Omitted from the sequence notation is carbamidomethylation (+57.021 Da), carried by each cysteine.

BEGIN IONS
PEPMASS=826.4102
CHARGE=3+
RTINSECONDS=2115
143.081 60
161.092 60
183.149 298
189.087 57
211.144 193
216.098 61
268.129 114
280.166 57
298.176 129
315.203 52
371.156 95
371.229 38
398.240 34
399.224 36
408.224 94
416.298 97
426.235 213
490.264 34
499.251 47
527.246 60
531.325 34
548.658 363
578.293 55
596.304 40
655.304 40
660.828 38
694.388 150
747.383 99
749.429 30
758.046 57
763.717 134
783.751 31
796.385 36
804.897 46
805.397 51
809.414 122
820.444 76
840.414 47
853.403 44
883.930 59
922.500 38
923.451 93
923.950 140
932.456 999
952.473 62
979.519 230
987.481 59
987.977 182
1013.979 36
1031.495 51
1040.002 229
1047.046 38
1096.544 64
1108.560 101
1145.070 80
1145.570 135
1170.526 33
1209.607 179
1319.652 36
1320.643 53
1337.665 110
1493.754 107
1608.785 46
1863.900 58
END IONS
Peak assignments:
416.298: y(3) +RLK
531.325: y(4) +D
694.388: y(5) +Y
809.414: y(6) +D
922.500: y(7) +L
979.519: y(8) +G
490.264: y(8)++
1108.560: y(9) +E
1209.607: y(10) +T
1337.665: y(11) +Q
1493.754: y(13) +GV
747.383: y(13)++
1608.785: y(14) +N[Deamidated]
804.897: y(14)++
840.414: y(15)++ +A
883.930: y(16)++ +S
1863.900: y(17) +P
932.456: y(17)++
1040.002: y(19)++ +SQ
1096.544: y(20)++ +L
1145.070: y(21)++ +P
763.717: y(21)+++
189.087: b(2) +ST
399.224: b(4) +PL
1319.652: y(11)-H2O
1320.643: y(11)-NH3
660.828: y(11)-NH3++
796.385: y(14)-NH3++
923.451: y(17)-H2O++
923.950: y(17)-NH3++
987.481: y(18)-H2O++
987.977: y(18)-NH3++
1031.495: y(19)-NH3++
268.129: b(3)-H2O
596.304: b(6)-H2O
161.092: a(2)
371.229: a(4)
183.149: int. PL-CO
211.144: int. PL
216.098: int. SQ
280.166: int. PLS-H2O
298.176: int. PLS
371.156: int. PSAN[Deamidated]
426.235: int. PLSQ
527.246: int. PSAN[Deamidated]GV
805.397: y(14)++ 13C
1145.570: y(21)++ 13C
First choice: STPLSQPSAN[Deamidated]GVQTEGLDYDRLK (almost certain, 99%)
PTMs: deamidation on N10; Molecular formula: C105H169N29O40; Backbone bonds with an ion: 17 of 22; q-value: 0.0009; From protein: Protein enabled homolog (ENAH, Q8N8S7); Location: 537-559; Observed mass: 2476.209 Da; Order taken from the database: S1-T2, S5-Q6, G11-V12, R21-K23

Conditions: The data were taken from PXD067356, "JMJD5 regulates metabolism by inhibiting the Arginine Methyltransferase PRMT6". Species listed for the study: Homo sapiens and Mus musculus. Sample details: genotype: JMJD5 catalytically dead mutant. For digestion, trypsin was used. Fragmentation was carried out by HCD, with Orbitrap Fusion Lumos as the instrument.